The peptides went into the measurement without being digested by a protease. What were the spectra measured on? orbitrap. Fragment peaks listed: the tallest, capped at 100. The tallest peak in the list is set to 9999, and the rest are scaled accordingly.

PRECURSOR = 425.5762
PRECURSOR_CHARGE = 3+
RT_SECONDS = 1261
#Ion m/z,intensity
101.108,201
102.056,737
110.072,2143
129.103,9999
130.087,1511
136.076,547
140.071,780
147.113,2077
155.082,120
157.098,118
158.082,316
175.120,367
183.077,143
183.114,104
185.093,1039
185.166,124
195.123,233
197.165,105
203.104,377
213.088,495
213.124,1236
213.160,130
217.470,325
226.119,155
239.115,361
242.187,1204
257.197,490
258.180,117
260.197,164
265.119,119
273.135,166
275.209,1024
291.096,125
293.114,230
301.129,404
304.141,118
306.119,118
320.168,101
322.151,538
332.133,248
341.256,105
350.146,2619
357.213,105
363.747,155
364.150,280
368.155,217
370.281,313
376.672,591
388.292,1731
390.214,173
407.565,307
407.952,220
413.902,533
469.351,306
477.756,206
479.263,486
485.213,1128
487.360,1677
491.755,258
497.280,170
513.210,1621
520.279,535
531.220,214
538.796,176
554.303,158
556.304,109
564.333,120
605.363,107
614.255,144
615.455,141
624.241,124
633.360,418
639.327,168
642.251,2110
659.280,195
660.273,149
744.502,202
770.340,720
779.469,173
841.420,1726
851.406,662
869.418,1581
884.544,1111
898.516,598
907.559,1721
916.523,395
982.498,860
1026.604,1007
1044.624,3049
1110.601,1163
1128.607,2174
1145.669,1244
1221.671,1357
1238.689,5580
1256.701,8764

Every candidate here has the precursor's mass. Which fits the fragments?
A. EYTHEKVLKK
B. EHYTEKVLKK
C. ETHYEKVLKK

C fits best. The b and y ions that match come to 11 for A, 10 for B and 13 for C.

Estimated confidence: very high
Peak labels: y1 = 147.11; y2 = 275.21; y3 = 388.29; y4 = 487.36; y5 = 615.46; y6 = 744.50; y7 = 907.56; y8 = 1044.62; y9 = 1145.67; b3 = 368.16; b4 = 531.22; b5 = 660.27; b9 = 1128.61; y1-H2O = 129.10; y1-NH3 = 130.09; y2-H2O = 257.20; y2-NH3 = 258.18; y3-H2O = 370.28; y4-H2O = 469.35; y6-H2O 2+ = 363.75; y8-H2O = 1026.60; y9-H2O 2+ = 564.33; b2-H2O = 213.09; b3-H2O = 350.15; b4-H2O = 513.21; b5-H2O = 642.25; b6-H2O = 770.34; b7-H2O = 869.42; b8-H2O = 982.50; b8-H2O 2+ = 491.76; b9-H2O = 1110.60; a1 = 102.06; a2 = 203.10; int(VL-CO) = 185.17; int(VL) = 213.16; int(TH) = 239.12; int(LK) = 242.19; int(YE-CO) = 265.12; int(HY-CO) = 273.14; int(YE) = 293.11; int(HY) = 301.13; int(KVL) = 341.26; int(EKV) = 357.21; int(YEKV) = 520.28; imm K = 101.11; imm H = 110.07; imm Y = 136.08